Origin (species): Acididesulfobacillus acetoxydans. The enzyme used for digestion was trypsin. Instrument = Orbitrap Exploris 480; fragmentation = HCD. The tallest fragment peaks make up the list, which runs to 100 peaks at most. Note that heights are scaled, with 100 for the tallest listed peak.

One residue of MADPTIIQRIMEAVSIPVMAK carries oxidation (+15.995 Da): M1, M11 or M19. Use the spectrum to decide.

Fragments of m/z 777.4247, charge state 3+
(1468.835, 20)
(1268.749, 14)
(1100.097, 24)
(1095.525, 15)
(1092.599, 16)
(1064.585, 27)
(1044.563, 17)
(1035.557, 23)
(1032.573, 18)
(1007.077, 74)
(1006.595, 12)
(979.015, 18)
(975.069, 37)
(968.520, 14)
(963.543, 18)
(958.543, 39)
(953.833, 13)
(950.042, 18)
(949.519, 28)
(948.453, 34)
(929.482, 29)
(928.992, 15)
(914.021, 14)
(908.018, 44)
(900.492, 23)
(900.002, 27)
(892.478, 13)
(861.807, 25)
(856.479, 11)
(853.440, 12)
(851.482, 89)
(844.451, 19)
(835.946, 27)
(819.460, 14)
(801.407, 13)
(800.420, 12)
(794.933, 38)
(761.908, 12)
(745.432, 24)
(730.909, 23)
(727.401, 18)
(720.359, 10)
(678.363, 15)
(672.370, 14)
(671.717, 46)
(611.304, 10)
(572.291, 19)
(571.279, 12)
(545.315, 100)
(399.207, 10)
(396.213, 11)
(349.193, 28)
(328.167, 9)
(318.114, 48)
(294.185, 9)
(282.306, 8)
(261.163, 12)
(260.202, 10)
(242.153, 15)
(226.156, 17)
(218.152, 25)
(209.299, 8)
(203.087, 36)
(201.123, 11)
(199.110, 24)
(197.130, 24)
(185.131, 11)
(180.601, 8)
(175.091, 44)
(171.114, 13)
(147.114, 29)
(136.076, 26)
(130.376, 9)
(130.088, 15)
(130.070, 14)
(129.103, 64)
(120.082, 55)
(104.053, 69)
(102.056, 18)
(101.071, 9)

Localized to M11: MADPTIIQRIM(+15.99)EAVSIPVMAK. The modification must be on M11, not on M19, to fit y3 at 349.193, y5 at 545.315 and y7 at 745.432. The modification must be on M11, not on M1, to fit b3 at 318.114, y15 2+ at 851.482 and y18 2+ at 1007.077.

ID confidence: highly likely
Interpreted peaks:
| m/z | ion |
|---|---|
| 147.114 | y1 |
| 218.152 | y2 |
| 349.193 | y3 |
| 545.315 | y5 |
| 745.432 | y7 |
| 1044.563 | y10 |
| 730.909 | y13 2+ |
| 794.933 | y14 2+ |
| 851.482 | y15 2+ |
| 908.018 | y16 2+ |
| 958.543 | y17 2+ |
| 1007.077 | y18 2+ |
| 671.717 | y18 3+ |
| 1064.585 | y19 2+ |
| 1100.097 | y20 2+ |
| 203.087 | b2 |
| 318.114 | b3 |
| 129.103 | y1-H2O |
| 130.088 | y1-NH3 |
| 201.123 | y2-NH3 |
| 949.519 | y17-H2O 2+ |
| 950.042 | y17-NH3 2+ |
| 975.069 | y18-CH4SO 2+ |
| 175.091 | a2 |
| 171.114 | int. AV |
| 197.130 | int. PV |
| 199.110 | int. PT |
| 242.153 | int. IQ |
| 399.207 | int. PVMA |
| 101.071 | Q immonium |
| 102.056 | E immonium |
| 104.053 | M immonium |